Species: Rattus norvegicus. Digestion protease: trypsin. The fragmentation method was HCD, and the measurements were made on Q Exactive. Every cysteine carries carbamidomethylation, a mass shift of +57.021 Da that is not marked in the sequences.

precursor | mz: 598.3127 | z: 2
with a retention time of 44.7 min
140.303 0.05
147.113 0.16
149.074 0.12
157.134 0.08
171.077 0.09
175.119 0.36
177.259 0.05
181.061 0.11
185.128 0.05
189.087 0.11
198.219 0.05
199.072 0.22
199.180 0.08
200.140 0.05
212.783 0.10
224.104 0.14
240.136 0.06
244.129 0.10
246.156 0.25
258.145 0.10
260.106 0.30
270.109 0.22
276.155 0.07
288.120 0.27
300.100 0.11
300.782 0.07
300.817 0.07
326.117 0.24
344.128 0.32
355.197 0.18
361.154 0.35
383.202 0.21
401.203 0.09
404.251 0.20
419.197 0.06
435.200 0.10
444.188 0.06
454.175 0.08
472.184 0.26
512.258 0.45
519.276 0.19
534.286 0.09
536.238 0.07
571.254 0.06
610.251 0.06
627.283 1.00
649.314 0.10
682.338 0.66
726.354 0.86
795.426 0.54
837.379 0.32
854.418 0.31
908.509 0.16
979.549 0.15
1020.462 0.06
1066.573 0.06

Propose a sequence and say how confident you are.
{"ESALLYDKEK": "99%"}

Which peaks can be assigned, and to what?
147.113 [y1] | 276.155 [y2] | 404.251 [y3] | 519.276 [y4] | 682.338 [y5] | 795.426 [y6] | 908.509 [y7] | 979.549 [y8] | 1066.573 [y9] | 288.120 [b3] | 401.203 [b4] | 258.145 [y2-H2O] | 199.072 [b2-H2O] | 270.109 [b3-H2O] | 189.087 [a2] | 536.238 [int(YDKE)]

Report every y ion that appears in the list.
y1, y2, y3, y4, y5, y6, y7, y8 and y9.

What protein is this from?
Endoplasmic reticulum aminopeptidase 1 (Erap1, Q9JJ22), residues 318 to 327.